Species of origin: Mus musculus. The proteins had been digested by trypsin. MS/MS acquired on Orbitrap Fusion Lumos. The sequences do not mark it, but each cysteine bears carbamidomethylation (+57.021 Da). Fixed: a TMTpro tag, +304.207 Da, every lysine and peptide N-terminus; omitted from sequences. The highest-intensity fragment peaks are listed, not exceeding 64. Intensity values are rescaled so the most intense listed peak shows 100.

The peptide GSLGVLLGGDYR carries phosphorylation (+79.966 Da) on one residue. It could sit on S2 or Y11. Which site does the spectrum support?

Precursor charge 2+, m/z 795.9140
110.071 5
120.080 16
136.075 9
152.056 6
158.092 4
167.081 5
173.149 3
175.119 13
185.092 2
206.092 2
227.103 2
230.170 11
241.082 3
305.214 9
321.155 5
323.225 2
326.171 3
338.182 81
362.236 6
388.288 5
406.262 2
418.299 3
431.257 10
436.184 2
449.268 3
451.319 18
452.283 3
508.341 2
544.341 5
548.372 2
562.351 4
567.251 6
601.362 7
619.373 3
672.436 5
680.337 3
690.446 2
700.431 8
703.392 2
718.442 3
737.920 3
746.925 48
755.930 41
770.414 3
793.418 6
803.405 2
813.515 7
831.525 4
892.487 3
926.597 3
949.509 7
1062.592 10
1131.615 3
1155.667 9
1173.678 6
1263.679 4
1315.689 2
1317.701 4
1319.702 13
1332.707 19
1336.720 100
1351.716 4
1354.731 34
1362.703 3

Assigned site S2: GS(+79.97)LGVLLGGDYR. S2, not Y11, is consistent with y2 at 338.182, y9 at 949.509 and y10 at 1062.592.

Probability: 0.99
Peaks accounted for:
imm. Y 136.075
y1-NH3 158.092
y1 175.119
whole tag 305.214
y2-NH3 321.155
y2 338.182
b1 362.236
b2-H3PO4 431.257
y3-NH3 436.184
b3-H3PO4 544.341
y5 567.251
b4-H3PO4 601.362
y6 680.337
b5-H3PO4 700.431
p-H3PO4^2+ 746.925
y7 793.418
b6-H3PO4 813.515
y8 892.487
b7-H3PO4 926.597
y9 949.509
y10 1062.592
y11-H3PO4 1131.615
b10-H3PO4 1155.667